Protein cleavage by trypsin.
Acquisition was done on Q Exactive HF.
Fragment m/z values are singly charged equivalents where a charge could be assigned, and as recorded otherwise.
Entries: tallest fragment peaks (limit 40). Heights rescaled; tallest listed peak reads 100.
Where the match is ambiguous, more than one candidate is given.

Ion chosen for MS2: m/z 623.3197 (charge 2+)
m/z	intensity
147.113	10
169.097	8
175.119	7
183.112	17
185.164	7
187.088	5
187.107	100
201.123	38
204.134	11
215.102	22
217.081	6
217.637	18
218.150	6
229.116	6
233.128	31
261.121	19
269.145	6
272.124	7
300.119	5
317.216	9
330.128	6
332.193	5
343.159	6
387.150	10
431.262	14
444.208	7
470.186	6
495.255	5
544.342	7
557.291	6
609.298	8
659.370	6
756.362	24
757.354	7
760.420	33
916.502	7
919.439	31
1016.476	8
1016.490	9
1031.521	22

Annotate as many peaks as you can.
a2 at 187.107, int. VT at 201.123, y7 at 760.420, y10 at 1031.521, b2 at 215.102, int. VT-H2O at 183.112, y4 at 431.262, y2 at 204.134, y1 at 147.113, b4 at 387.150, y3 at 317.216, int. TDIN at 444.208, y9 at 916.502, int. VDG at 272.124, y5 at 544.342, y6 at 659.370, y11-NH3²⁺ at 557.291, b3 at 330.128, int. DI at 229.116, int. DIN at 343.159, int. TD at 217.081

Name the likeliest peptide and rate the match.
DVDGVTDINLGK, probability 99%

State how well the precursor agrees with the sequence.
The error is 0.0 ppm, given a calculated m/z of 623.3197.

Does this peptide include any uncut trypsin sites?
None.

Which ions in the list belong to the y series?
y1, y2, y3, y4, y5, y6, y7, y9 and y10.

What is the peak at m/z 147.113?
m/z 147.113 is y1: the last residue (K), charge 1+.